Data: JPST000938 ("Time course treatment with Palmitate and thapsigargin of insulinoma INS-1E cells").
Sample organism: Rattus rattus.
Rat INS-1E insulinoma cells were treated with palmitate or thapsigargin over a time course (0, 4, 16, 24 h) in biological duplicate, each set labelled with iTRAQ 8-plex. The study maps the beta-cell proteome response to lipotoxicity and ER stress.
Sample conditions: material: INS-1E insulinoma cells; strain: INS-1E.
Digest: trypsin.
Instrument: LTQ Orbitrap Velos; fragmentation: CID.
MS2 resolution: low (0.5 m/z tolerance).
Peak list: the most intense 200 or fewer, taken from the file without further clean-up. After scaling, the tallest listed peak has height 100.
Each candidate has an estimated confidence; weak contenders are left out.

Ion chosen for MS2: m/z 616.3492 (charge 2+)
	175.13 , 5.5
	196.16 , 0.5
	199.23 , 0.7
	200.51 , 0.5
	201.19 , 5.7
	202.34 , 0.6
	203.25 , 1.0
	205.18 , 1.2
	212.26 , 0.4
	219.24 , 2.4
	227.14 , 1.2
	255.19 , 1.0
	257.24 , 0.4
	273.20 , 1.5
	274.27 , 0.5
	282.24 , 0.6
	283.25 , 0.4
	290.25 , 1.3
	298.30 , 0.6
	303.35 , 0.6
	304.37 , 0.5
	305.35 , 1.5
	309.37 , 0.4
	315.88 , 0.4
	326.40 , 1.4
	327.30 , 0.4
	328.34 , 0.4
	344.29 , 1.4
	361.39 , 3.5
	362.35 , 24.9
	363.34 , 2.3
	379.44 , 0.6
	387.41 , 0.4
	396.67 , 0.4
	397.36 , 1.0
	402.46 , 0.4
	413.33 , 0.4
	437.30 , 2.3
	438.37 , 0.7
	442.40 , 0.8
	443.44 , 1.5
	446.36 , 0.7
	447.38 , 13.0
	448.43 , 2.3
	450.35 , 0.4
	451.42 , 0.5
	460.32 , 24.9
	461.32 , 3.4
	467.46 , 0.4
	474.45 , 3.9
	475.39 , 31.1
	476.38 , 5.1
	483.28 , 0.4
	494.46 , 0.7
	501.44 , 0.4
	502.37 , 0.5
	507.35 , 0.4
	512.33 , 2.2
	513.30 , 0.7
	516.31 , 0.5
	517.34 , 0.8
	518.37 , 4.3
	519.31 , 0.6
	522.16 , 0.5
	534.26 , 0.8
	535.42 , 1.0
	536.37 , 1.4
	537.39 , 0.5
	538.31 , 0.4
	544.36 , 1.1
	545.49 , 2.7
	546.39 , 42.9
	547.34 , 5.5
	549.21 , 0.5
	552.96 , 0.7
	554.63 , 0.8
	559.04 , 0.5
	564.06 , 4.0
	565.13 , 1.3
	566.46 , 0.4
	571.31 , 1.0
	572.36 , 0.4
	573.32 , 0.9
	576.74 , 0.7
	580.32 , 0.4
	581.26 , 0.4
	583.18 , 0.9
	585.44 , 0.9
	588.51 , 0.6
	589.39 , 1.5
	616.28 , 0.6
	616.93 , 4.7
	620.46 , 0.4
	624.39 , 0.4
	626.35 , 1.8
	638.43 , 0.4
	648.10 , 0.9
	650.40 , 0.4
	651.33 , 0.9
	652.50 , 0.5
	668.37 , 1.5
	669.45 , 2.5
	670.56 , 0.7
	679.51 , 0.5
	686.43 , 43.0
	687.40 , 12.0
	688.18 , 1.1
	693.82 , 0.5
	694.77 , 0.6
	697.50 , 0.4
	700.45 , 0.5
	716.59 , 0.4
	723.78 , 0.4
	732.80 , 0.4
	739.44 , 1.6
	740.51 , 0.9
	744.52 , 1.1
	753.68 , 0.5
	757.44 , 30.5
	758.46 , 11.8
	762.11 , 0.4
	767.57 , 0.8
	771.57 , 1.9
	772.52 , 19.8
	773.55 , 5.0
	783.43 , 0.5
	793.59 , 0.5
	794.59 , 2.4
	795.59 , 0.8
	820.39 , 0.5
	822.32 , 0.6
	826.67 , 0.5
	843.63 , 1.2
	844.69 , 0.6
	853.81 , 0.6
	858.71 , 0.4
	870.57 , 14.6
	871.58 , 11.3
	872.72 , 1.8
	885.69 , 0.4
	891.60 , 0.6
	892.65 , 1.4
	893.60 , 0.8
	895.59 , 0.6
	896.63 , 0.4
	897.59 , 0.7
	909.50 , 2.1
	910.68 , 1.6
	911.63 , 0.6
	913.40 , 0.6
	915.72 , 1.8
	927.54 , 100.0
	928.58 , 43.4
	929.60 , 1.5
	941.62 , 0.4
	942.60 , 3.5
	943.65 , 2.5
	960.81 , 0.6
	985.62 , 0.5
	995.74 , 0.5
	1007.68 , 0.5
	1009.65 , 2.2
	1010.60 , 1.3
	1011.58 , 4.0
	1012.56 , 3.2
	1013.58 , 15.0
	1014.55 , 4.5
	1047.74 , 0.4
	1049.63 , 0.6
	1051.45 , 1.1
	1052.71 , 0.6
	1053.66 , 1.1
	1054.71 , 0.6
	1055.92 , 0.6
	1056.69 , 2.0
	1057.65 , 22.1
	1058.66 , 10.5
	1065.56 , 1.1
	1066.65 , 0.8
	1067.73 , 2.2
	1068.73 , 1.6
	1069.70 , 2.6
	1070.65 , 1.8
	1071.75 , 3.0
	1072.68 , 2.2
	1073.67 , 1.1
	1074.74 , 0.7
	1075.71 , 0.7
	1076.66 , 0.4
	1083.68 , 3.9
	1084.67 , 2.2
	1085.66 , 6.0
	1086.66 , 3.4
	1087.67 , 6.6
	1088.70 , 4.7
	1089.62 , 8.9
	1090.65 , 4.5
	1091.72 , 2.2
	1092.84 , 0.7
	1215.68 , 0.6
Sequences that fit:
- (itraq8)-GLAPEVADR (99%)
Chemical formula: C46[13C]7H90N15[15N]O17
Precursor mass error: -3.0 ppm
Explained intensity: 48%
Bond coverage: 7 of 8
Precursor neutral mass: 1230.684 Da
Fragment matches: y(1) 175.13, y(3) 361.39, y(4) 460.32, y(6) 686.43, y(7) 757.44, y(8) 870.57, b(1) 362.35, b(2) 475.39, b(3) 546.39, b(5) 772.52, b(7) 942.60, b(8) 1057.65, y(6)-NH3 669.45, a(2) 447.38, a(3) 518.37, b(1) isotope 363.34, y(4) isotope 461.32, b(2) isotope 476.38, b(3) isotope 547.34, y(6)-NH3 isotope 670.56, y(6) isotope 687.40, y(7) isotope 758.46, b(5) isotope 773.55, b(7) isotope 943.65, b(8) isotope 1058.66